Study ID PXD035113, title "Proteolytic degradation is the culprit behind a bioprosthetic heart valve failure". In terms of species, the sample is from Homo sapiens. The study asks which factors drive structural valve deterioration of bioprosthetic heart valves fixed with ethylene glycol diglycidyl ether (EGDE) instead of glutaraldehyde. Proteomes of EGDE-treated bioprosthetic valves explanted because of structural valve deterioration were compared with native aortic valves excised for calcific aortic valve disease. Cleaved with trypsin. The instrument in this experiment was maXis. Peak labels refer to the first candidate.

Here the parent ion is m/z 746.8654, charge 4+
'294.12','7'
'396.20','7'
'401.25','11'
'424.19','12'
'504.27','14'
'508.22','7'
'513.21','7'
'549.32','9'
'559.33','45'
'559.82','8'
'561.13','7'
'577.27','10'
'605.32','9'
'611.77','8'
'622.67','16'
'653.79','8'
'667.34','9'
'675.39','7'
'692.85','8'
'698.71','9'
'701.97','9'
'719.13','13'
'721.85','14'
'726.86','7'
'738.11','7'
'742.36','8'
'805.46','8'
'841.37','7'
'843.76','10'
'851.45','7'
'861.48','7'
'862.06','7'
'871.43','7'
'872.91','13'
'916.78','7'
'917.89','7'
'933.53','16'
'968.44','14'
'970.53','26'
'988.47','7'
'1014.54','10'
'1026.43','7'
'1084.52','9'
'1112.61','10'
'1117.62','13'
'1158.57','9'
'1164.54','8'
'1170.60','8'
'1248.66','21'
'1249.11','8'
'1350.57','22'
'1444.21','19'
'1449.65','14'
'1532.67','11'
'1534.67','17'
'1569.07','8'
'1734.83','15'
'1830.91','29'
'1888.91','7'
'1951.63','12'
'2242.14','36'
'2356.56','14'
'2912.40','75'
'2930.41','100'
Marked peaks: none made
Best hit: not identified